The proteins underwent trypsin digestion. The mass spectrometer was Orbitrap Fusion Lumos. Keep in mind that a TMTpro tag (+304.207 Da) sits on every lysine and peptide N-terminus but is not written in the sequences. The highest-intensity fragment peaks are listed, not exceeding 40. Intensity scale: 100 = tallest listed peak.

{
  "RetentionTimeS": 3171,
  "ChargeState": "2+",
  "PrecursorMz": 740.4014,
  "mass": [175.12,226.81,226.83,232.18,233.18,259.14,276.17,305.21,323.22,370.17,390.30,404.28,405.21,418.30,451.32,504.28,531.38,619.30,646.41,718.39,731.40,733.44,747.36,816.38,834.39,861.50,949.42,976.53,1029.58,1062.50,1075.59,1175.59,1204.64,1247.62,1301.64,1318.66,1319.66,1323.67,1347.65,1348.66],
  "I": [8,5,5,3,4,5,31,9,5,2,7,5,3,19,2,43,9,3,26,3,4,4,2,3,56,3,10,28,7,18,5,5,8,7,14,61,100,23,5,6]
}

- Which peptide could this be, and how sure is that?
  LIDSQDVETR
Assignment confidence: near certain, 99%

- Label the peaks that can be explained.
  y1 = 175.12, y2-NH3 = 259.14, y2 = 276.17, tag ion = 305.21, a1 = 390.30, y3 = 405.21, b1 = 418.30, y4 = 504.28, b2 = 531.38, y5 = 619.30, b3 = 646.41, precursor-H2O++ = 731.40, b4 = 733.44, y6 = 747.36, y7-H2O = 816.38, y7 = 834.39, b5 = 861.50, y8 = 949.42, b6 = 976.53, y9 = 1062.50, b7 = 1075.59, b8 = 1204.64